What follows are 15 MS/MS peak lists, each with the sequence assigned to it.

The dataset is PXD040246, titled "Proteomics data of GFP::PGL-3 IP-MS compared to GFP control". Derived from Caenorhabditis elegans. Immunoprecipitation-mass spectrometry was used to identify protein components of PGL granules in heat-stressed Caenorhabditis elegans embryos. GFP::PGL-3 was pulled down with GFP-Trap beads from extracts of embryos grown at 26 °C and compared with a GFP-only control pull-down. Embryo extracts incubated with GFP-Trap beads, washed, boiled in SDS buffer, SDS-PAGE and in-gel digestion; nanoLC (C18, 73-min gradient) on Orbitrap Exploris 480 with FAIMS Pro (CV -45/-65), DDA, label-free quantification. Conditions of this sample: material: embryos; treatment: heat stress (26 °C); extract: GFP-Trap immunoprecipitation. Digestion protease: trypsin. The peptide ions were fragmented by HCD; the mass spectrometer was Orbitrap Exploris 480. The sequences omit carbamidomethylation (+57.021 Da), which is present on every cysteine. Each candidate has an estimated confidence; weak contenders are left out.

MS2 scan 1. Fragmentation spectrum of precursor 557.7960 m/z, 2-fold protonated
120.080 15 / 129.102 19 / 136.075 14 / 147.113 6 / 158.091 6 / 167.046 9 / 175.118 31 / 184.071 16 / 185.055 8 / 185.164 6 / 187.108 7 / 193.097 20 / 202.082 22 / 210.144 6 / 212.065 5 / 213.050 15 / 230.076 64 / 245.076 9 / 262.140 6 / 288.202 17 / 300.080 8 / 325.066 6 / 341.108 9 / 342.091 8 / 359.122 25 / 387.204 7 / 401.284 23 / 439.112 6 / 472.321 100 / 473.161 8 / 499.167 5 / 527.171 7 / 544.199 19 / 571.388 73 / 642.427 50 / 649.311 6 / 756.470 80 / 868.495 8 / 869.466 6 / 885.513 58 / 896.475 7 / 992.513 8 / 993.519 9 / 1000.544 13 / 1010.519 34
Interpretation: NDENAVALLR - 0.99
Molecular formula: C46H79N15O17
Calculated monoisotopic mass: 1113.5778 Da
Share of listed intensity explained: 74%
Species: Caenorhabditis elegans
Fragment assignments:
| m/z | ion |
|---|---|
| 472.321 | y4 |
| 756.470 | y7 |
| 571.388 | y5 |
| 230.076 | b2 |
| 885.513 | y8 |
| 642.427 | y6 |
| 175.118 | y1 |
| 359.122 | b3 |
| 401.284 | y3 |
| 202.082 | a2 |
| 544.199 | b5 |
| 288.202 | y2 |
| 213.050 | b2-NH3 |
| 1000.544 | y9 |
| 341.108 | b3-H2O |
| 245.076 | int DE |
| 342.091 | b3-NH3 |
| 473.161 | b4 |
| 868.495 | y8-NH3 |
| 527.171 | b5-NH3 |
| 158.091 | y1-NH3 |
| 212.065 | b2-H2O |

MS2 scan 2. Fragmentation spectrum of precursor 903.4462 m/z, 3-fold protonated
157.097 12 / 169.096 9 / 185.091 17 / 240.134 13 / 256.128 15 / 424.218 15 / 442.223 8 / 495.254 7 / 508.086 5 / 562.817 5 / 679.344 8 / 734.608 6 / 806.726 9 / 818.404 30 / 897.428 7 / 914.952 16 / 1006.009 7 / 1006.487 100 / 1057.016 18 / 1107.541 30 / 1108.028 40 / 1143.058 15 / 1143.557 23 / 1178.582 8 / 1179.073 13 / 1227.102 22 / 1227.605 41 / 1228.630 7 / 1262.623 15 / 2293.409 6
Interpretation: SPAPAATTPSPSASPISQQTNRPSSDR - 0.90
Molecular formula: C111H182N36O43
Calculated monoisotopic mass: 2707.3161 Da
Share of listed intensity explained: 75%
Species: Caenorhabditis elegans
Fragment assignments:
| m/z | ion |
|---|---|
| 1006.487 | y19 2+ |
| 1227.605 | y24 2+ 13C |
| 1107.541 | y21 2+ |
| 818.404 | y24 3+ |
| 1143.557 | y22 2+ 13C |
| 1227.102 | y24 2+ |
| 1057.016 | y20 2+ |
| 185.091 | b2 |
| 424.218 | b5 |
| 256.128 | b3 |
| 1143.058 | y22 2+ |
| 1262.623 | y25 2+ |
| 240.134 | int APA |
| 157.097 | a2 |
| 169.096 | int PA |
| 1178.582 | y23 2+ |
| 679.344 | b8-H2O |
| 495.254 | b6 |

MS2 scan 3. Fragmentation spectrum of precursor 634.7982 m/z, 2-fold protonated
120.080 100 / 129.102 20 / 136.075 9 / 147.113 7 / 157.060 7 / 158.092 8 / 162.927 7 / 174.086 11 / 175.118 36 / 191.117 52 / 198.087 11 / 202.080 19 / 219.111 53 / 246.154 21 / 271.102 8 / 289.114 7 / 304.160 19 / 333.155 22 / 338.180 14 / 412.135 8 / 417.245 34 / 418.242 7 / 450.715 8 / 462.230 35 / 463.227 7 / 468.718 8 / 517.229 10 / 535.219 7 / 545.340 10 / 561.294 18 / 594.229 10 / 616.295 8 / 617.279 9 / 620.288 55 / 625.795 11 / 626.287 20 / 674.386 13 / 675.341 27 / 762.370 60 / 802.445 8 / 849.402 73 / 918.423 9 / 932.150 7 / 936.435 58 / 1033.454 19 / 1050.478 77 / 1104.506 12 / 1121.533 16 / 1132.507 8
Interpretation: FANSSSNVSEAR - 0.99
Molecular formula: C51H81N17O21
Calculated monoisotopic mass: 1267.5793 Da
Share of listed intensity explained: 74%
Species: Caenorhabditis elegans
Fragment assignments:
| m/z | ion |
|---|---|
| 120.080 | immonium F |
| 1050.478 | y10 |
| 849.402 | y8 |
| 762.370 | y7 |
| 936.435 | y9 |
| 219.111 | b2 |
| 191.117 | a2 |
| 175.118 | y1 |
| 462.230 | y4 |
| 675.341 | y6 |
| 333.155 | b3 |
| 246.154 | y2 |
| 626.287 | p-NH3 2+ |
| 202.080 | int NS |
| 1033.454 | y10-NH3 |
| 561.294 | y5 |
| 1121.533 | y11 |
| 338.180 | y6 2+ |
| 1104.506 | y11-NH3 |
| 625.795 | p-H2O 2+ |
| 174.086 | int NS-CO |
| 517.229 | y10-NH3 2+ |
| 918.423 | y9-H2O |
| 468.718 | y9 2+ |
| 158.092 | y1-NH3 |
| 271.102 | int NSS-H2O |
| 289.114 | int NSS |

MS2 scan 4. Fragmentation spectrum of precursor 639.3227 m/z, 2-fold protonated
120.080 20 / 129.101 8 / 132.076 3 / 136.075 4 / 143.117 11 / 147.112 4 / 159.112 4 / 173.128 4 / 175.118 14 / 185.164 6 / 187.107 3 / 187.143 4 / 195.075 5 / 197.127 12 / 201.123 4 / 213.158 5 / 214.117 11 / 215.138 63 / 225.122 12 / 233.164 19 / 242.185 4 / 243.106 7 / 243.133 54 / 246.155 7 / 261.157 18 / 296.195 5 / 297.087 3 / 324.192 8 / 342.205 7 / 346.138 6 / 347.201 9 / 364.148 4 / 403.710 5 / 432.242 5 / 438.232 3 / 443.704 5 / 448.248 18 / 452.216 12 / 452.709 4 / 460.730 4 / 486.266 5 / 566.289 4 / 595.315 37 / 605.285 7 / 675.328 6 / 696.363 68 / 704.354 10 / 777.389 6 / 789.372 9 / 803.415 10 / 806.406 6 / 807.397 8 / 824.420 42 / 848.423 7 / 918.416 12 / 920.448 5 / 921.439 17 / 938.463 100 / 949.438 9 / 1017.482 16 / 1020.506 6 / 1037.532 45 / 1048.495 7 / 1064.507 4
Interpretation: FLVENGADVGEK - 0.90
Molecular formula: C56H88N14O20
Calculated monoisotopic mass: 1276.6299 Da
Share of listed intensity explained: 14%
Species: Caenorhabditis elegans
Fragment assignments:
| m/z | ion |
|---|---|
| 120.080 | immonium F |
| 233.164 | a2 |
| 261.157 | b2 |
| 1017.482 | y10 |
| 918.416 | y9 |
| 789.372 | y8 |
| 129.101 | y1-H2O |
| 675.328 | y7 |
| 432.242 | y4 |
| 147.112 | y1 |

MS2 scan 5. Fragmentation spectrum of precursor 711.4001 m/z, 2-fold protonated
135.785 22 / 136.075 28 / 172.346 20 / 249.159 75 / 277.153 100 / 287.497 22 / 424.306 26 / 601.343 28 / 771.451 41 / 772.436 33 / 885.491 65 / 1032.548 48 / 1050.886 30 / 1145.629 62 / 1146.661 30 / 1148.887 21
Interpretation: YLLFNGIANQLR - 0.90
Molecular formula: C66H104N18O17
Calculated monoisotopic mass: 1420.7827 Da
Share of listed intensity explained: 69%
Species: Caenorhabditis elegans
Fragment assignments:
| m/z | ion |
|---|---|
| 277.153 | b2 |
| 249.159 | a2 |
| 885.491 | y8 |
| 1145.629 | y10 |
| 1032.548 | y9 |
| 771.451 | y7 |
| 136.075 | immonium Y |
| 601.343 | y5 |

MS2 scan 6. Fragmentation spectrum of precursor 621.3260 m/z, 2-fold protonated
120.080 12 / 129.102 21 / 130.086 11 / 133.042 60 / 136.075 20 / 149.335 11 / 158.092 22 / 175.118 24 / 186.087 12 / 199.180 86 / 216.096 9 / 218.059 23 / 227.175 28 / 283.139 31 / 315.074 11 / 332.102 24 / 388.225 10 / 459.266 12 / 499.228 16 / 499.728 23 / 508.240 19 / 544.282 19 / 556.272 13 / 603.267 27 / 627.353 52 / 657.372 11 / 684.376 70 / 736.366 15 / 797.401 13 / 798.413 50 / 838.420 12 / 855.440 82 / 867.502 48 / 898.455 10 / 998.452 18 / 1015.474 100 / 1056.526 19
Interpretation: LLCGNGPAANVR - 0.99
Molecular formula: C51H88N18O16S
Calculated monoisotopic mass: 1240.6346 Da
Share of listed intensity explained: 71%
Species: Caenorhabditis elegans
Fragment assignments:
| m/z | ion |
|---|---|
| 1015.474 | y10 |
| 199.180 | a2 |
| 855.440 | y9 |
| 684.376 | y7 |
| 133.042 | immonium C(cam) |
| 627.353 | y6 |
| 798.413 | y8 |
| 227.175 | b2 |
| 175.118 | y1 |
| 332.102 | int CGN |
| 218.059 | int CG |
| 499.728 | y10-NH3 2+ |
| 158.092 | y1-NH3 |
| 508.240 | y10 2+ |
| 998.452 | y10-NH3 |
| 556.272 | y11-NH3 2+ |
| 838.420 | y9-NH3 |
| 459.266 | y4 |
| 186.087 | int AN |
| 388.225 | y3 |

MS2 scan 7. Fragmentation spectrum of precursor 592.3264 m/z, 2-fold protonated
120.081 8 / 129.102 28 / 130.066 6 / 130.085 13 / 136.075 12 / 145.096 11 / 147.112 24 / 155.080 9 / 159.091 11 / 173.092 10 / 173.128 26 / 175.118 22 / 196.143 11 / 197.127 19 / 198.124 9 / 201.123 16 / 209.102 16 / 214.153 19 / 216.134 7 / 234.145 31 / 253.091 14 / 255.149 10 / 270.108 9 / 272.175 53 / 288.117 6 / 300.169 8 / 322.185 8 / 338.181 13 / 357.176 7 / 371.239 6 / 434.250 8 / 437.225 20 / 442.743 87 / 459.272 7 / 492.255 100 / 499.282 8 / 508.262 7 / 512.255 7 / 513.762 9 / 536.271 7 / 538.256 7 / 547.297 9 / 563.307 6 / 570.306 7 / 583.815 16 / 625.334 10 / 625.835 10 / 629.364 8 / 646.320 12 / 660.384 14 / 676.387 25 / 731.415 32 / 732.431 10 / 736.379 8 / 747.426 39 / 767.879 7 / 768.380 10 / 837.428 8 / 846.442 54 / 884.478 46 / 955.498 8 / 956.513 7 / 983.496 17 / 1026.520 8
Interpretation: WIHAIESISK - 0.99
Molecular formula: C55H86N14O15
Calculated monoisotopic mass: 1182.6397 Da
Share of listed intensity explained: 41%
Species: Caenorhabditis elegans
Fragment assignments:
| m/z | ion |
|---|---|
| 442.743 | y8 2+ |
| 272.175 | a2 |
| 884.478 | y8 |
| 747.426 | y7 |
| 234.145 | y2 |
| 129.102 | y1-H2O |
| 676.387 | y6 |
| 147.112 | y1 |
| 437.225 | b3 |
| 583.815 | p-NH3 2+ |
| 130.085 | y1-NH3 |
| 159.091 | immonium W |
| 499.282 | y9 2+ |
| 837.428 | b7 |
| 322.185 | int IHA |
| 300.169 | b2 |
| 216.134 | y2-H2O |
| 508.262 | b4 |
| 563.307 | y5 |

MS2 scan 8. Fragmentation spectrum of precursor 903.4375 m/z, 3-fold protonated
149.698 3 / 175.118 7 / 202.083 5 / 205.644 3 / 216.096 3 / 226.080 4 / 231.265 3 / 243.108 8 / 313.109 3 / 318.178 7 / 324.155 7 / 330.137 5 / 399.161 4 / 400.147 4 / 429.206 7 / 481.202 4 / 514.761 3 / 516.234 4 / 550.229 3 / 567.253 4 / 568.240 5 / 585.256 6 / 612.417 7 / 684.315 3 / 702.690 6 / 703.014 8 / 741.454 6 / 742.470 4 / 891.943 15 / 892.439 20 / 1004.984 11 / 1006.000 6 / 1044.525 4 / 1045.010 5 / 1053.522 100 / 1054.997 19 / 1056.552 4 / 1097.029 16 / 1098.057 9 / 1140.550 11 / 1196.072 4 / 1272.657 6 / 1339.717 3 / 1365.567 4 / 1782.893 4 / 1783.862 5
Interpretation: VSNQSSPPEPAVNESEEADEPVLKR - 0.90
Molecular formula: C113H182N32O45
Calculated monoisotopic mass: 2707.2937 Da
Share of listed intensity explained: 70%
Species: Caenorhabditis elegans
Fragment assignments:
| m/z | ion |
|---|---|
| 1053.522 | y19 2+ |
| 892.439 | y16 2+ 13C |
| 1097.029 | y20 2+ |
| 891.943 | y16 2+ |
| 1140.550 | y21 2+ |
| 1004.984 | y18 2+ |
| 243.108 | int NQ |
| 612.417 | y5 |
| 175.118 | y1 |
| 429.206 | b4 |
| 324.155 | int PPE |
| 741.454 | y6 |
| 585.256 | b6-H2O |
| 1272.657 | y11 |
| 330.137 | int SNQ |
| 202.083 | int SN |
| 1045.010 | y19-NH3 2+ |
| 1196.072 | y22-NH3 2+ |
| 1056.552 | y9 |
| 1044.525 | y19-H2O 2+ |
| 1782.893 | y16 |
| 516.234 | b5 |
| 216.096 | int QS |

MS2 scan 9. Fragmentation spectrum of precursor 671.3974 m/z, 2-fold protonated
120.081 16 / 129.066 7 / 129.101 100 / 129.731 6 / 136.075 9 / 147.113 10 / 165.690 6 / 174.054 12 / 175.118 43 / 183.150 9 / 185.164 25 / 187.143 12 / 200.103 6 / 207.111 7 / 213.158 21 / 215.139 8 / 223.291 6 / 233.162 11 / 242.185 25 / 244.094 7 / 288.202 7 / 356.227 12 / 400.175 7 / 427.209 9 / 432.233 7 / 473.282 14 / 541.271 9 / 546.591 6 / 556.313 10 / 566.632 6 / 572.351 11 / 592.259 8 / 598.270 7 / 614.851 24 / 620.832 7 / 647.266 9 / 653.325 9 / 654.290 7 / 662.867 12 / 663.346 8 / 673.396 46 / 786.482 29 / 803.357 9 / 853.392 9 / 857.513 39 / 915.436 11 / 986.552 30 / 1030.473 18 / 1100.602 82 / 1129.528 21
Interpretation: LKNEAITVAGAVR - 0.99
Molecular formula: C58H104N18O18
Calculated monoisotopic mass: 1340.7776 Da
Share of listed intensity explained: 48%
Species: Caenorhabditis elegans
Fragment assignments:
| m/z | ion |
|---|---|
| 1100.602 | y11 |
| 673.396 | y7 |
| 175.118 | y1 |
| 857.513 | y9 |
| 986.552 | y10 |
| 786.482 | y8 |
| 242.185 | b2 |
| 614.851 | y12 2+ |
| 473.282 | y5 |
| 356.227 | b3 |
| 187.143 | int IT-CO |
| 572.351 | y6 |
| 556.313 | b5 |
| 215.139 | int IT |
| 129.066 | int AG |
| 200.103 | int AGA |

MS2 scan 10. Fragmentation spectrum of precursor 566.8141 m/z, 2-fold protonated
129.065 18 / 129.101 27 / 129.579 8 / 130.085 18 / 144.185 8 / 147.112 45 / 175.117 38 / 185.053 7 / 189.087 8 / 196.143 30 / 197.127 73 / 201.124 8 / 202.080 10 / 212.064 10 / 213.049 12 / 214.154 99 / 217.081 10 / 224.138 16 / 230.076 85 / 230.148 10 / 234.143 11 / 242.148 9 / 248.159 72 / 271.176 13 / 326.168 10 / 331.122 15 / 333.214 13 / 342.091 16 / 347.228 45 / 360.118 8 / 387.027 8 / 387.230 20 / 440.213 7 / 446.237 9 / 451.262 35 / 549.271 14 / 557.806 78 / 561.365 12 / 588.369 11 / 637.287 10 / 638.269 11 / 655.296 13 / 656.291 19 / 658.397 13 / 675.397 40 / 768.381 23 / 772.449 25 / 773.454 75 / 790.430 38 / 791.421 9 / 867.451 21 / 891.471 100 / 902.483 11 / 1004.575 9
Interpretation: QITDNTIVTK - 0.99
Molecular formula: C48H85N13O18
Calculated monoisotopic mass: 1131.6136 Da
Share of listed intensity explained: 63%
Species: Caenorhabditis elegans
Fragment assignments:
| m/z | ion |
|---|---|
| 891.471 | y8 |
| 214.154 | a2 |
| 230.076 | int DN |
| 557.806 | p-H2O 2+ |
| 248.159 | y2 |
| 147.112 | y1 |
| 347.228 | y3 |
| 675.397 | y6 |
| 790.430 | y7 |
| 129.101 | y1-H2O |
| 768.381 | b7-H2O |
| 867.451 | b8-H2O |
| 656.291 | b6-NH3 |
| 130.085 | y1-NH3 |
| 224.138 | b2-H2O |
| 331.122 | int TDN |
| 655.296 | b6-H2O |
| 561.365 | y5 |
| 202.080 | int DN-CO |
| 217.081 | int TD |
| 326.168 | b3-NH3 |
| 230.148 | y2-H2O |
| 446.237 | y8 2+ |
| 242.148 | b2 |
| 1004.575 | y9 |
| 189.087 | int TD-CO |
| 201.124 | int VT |
| 440.213 | b4-H2O |

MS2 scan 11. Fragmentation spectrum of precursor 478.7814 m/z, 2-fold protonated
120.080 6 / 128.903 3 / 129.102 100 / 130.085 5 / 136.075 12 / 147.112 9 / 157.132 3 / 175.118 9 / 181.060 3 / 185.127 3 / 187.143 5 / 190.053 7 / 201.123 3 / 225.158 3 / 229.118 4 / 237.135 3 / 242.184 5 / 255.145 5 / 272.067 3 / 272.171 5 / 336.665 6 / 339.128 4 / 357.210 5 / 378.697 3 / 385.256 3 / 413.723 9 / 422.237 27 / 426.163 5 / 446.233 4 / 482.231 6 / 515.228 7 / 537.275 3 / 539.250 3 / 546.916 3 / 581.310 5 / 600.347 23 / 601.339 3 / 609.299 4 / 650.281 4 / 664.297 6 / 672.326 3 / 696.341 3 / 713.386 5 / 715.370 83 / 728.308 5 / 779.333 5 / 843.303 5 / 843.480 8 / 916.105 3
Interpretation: LKDSQLPR - 0.99
Molecular formula: C41H73N13O13
Calculated monoisotopic mass: 955.5451 Da
Share of listed intensity explained: 39%
Species: Caenorhabditis elegans
Fragment assignments:
| m/z | ion |
|---|---|
| 715.370 | y6 |
| 422.237 | y7 2+ |
| 600.347 | y5 |
| 413.723 | y7-NH3 2+ |
| 175.118 | y1 |
| 242.184 | b2 |
| 357.210 | b3 |
| 255.145 | y2-NH3 |
| 272.171 | y2 |
| 225.158 | b2-NH3 |
| 385.256 | y3 |

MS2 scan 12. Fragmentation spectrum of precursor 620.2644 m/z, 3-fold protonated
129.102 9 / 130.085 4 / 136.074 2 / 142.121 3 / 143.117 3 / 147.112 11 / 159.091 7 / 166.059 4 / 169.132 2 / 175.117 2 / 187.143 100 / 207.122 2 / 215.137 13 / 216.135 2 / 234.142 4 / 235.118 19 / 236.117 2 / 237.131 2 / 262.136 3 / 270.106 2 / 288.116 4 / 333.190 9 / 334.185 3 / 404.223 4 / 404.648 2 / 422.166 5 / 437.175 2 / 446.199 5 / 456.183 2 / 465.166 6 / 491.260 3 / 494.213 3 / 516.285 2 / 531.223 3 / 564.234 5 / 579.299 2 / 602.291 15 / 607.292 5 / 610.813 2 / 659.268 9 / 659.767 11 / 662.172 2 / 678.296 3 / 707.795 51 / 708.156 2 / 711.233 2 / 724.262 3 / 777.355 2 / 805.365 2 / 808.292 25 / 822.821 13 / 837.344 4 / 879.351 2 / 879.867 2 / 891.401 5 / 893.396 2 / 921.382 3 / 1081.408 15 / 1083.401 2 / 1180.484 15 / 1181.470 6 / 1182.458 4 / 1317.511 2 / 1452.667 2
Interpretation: TIDDPHVCLPCECDK - 0.99
Molecular formula: C75H119N21O28S3
Calculated monoisotopic mass: 1857.7696 Da
Share of listed intensity explained: 69%
Species: Caenorhabditis elegans
Fragment assignments:
| m/z | ion |
|---|---|
| 187.143 | a2 |
| 707.795 | y11 2+ |
| 808.292 | y6 |
| 235.118 | int PH |
| 1081.408 | y8 |
| 1180.484 | y9 |
| 822.821 | y13 2+ |
| 215.137 | b2 |
| 659.767 | y10 2+ 13C |
| 147.112 | y1 |
| 659.268 | y10 2+ |
| 129.102 | y1-H2O |
| 422.166 | y3 |
| 130.085 | y1-NH3 |
| 921.382 | y7 |
| 334.185 | int PHV |
| 494.213 | int PHVC |
| 262.136 | y2 |
| 207.122 | int PH-CO |
| 237.131 | int HV |
| 711.233 | y5 |
| 879.351 | y14 2+ |
| 1317.511 | y10 |
| 404.648 | y6 2+ |

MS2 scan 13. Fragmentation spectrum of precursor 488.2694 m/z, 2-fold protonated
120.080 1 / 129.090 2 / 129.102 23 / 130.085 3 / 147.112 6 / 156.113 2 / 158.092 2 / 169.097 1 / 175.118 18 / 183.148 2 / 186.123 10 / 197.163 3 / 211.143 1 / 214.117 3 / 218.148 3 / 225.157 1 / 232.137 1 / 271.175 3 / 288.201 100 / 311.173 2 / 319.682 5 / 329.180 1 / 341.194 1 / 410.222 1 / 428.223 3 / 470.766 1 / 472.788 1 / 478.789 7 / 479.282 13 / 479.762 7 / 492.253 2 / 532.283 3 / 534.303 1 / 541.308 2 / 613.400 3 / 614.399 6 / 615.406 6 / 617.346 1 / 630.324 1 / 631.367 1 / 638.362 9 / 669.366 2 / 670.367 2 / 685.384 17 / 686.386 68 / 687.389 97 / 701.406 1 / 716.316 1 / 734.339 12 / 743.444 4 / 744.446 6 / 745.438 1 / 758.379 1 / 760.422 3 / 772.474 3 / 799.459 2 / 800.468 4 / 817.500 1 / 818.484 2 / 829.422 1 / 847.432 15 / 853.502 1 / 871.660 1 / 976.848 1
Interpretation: KLSDWQAK - 0.90
Molecular formula: C44H70N12O13
Calculated monoisotopic mass: 974.5185 Da
Share of listed intensity explained: 14%
Species: Caenorhabditis elegans
Fragment assignments:
| m/z | ion |
|---|---|
| 129.102 | y1-H2O |
| 847.432 | y7 |
| 734.339 | y6 |
| 147.112 | y1 |
| 532.283 | y4 |
| 218.148 | y2 |
| 130.085 | y1-NH3 |
| 829.422 | b7 |
| 329.180 | y3-NH3 |
| 758.379 | b6 |
| 630.324 | b5 |
| 225.157 | b2-NH3 |

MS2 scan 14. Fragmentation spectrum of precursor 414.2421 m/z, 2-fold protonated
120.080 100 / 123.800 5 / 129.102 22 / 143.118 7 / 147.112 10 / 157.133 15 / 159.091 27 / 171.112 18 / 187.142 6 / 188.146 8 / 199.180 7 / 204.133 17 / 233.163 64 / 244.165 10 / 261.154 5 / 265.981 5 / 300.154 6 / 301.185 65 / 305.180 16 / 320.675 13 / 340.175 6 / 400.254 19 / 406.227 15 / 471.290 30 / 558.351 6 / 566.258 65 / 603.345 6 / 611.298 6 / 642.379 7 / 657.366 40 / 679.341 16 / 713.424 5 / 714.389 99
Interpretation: LGWAVGPK - 0.99
Molecular formula: C40H62N10O9
Calculated monoisotopic mass: 826.4701 Da
Share of listed intensity explained: 48%
Species: Caenorhabditis elegans
Fragment assignments:
| m/z | ion |
|---|---|
| 714.389 | y7 |
| 301.185 | y3 |
| 657.366 | y6 |
| 471.290 | y5 |
| 159.091 | immonium W |
| 129.102 | y1-H2O |
| 400.254 | y4 |
| 171.112 | b2 |
| 320.675 | y6-NH3 2+ |
| 244.165 | y2 |
| 147.112 | y1 |
| 143.118 | a2 |

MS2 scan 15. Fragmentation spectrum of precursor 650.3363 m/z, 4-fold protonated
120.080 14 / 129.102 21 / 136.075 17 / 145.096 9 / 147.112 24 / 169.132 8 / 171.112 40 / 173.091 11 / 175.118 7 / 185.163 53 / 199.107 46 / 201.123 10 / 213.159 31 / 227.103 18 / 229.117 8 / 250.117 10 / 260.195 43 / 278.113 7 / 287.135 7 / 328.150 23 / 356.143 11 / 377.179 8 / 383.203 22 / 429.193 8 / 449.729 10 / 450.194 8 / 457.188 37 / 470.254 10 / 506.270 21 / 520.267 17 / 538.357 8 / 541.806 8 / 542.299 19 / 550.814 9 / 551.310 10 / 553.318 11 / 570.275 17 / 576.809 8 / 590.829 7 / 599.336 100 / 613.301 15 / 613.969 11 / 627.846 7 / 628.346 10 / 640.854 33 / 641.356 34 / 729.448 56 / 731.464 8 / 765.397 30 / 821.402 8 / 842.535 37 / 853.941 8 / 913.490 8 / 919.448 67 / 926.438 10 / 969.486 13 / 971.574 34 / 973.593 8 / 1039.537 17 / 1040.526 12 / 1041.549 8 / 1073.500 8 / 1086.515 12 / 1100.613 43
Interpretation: VITANYVPVNSYHDLFPDAVHAR - 0.90
Molecular formula: C119H176N32O34
Calculated monoisotopic mass: 2597.3027 Da
Share of listed intensity explained: 23%
Species: Caenorhabditis elegans
Fragment assignments:
| m/z | ion |
|---|---|
| 919.448 | y16 2+ |
| 185.163 | a2 |
| 213.159 | b2 |
| 765.397 | y7 |
| 383.203 | y7 2+ |
| 136.075 | immonium Y |
| 613.301 | y16 3+ |
| 120.080 | immonium F |
| 553.318 | y5 |
| 377.179 | int NYV |
| 450.194 | int TANY |
| 175.118 | y1 |
| 287.135 | int TAN |